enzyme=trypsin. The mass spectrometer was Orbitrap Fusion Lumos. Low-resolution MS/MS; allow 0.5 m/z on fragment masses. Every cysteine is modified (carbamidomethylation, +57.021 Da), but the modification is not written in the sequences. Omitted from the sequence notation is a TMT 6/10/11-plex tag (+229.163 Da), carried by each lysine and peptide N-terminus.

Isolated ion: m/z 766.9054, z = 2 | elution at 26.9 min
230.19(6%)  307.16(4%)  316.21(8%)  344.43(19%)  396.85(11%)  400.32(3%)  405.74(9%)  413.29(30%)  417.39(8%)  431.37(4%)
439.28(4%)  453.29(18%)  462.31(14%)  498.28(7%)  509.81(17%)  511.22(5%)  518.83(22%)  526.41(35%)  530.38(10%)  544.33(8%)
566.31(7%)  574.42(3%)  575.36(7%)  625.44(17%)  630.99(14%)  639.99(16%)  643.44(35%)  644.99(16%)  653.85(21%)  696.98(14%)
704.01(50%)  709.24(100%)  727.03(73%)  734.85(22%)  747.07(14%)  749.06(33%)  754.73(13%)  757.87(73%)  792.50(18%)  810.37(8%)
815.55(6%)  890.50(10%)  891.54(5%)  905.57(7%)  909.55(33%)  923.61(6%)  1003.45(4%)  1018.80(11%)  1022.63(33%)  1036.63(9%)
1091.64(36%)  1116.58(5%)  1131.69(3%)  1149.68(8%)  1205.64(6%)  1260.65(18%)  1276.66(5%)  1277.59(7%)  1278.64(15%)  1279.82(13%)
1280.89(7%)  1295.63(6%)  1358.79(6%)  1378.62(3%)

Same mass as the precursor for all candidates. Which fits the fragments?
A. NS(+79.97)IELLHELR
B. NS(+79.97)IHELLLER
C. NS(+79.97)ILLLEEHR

The answer is B. Series b and y, matched ions: 7 for A, 11 for B and 5 for C.

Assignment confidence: 99%
Fragment assignments: 316.21 (a1), 344.43 (b1), 396.85 (b5-H3PO4++), 400.32 (y3-NH3), 413.29 (b2-H3PO4), 417.39 (y3), 453.29 (b6-H3PO4++), 509.81 (b7-H3PO4++), 511.22 (b2), 526.41 (b3-H3PO4), 530.38 (y4), 566.31 (b8-H3PO4++), 625.44 (y5-H2O), 630.99 (b9-H3PO4++), 643.44 (y5), 757.87 (prec-H2O++), 792.50 (b5-H3PO4), 890.50 (b5), 905.57 (b6-H3PO4), 909.55 (y7), 1003.45 (b6), 1018.80 (b7-H3PO4), 1022.63 (y8), 1091.64 (y9-H3PO4), 1116.58 (b7), 1131.69 (b8-H3PO4), 1260.65 (b9-H3PO4), 1358.79 (b9)